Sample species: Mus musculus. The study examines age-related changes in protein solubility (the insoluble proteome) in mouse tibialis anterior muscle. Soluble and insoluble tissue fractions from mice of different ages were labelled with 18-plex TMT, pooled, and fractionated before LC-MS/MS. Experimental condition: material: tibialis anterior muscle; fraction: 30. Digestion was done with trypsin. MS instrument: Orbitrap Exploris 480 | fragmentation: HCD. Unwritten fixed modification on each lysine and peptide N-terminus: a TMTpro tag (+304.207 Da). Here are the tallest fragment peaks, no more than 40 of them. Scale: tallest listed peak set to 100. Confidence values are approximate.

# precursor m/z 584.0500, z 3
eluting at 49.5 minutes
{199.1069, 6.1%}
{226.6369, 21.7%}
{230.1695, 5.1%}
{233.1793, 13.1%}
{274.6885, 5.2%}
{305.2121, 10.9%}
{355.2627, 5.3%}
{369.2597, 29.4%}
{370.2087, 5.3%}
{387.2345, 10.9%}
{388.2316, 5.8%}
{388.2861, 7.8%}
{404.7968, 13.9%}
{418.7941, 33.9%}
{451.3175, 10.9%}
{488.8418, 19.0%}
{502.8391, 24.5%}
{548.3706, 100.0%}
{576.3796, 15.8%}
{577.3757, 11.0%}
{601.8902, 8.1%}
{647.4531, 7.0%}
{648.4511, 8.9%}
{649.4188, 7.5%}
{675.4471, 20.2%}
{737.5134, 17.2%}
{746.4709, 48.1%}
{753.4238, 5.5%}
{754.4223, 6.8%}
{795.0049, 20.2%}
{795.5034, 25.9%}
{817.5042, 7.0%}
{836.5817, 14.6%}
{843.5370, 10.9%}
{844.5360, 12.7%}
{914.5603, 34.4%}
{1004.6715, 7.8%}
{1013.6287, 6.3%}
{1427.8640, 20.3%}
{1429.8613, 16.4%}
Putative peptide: KVPAPTPK - 99%
Modifications: only the fixed ones
Elemental formula: C63[13C]21H143N13[15N]6O19
Calculated mass: 1749.1334 Da
Matched intensity: 56%
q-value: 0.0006
From protein: Titin (Ttn, A2ASS6)
Observed mass: 1749.128 Da
Residues whose order the peaks leave open: none
Assigned peaks: 199.1069 (int(PT)) | 274.6885 (y2^2) | 305.2121 (intact tag) | 369.2597 (b1^2) | 418.7941 (b2^2) | 451.3175 (y1) | 502.8391 (b4^2) | 548.3706 (y2) | 601.8902 (b6^2) | 649.4188 (y3) | 737.5134 (b1) | 746.4709 (y4) | 817.5042 (y5) | 836.5817 (b2) | 914.5603 (y6) | 1004.6715 (b4) | 1013.6287 (y7)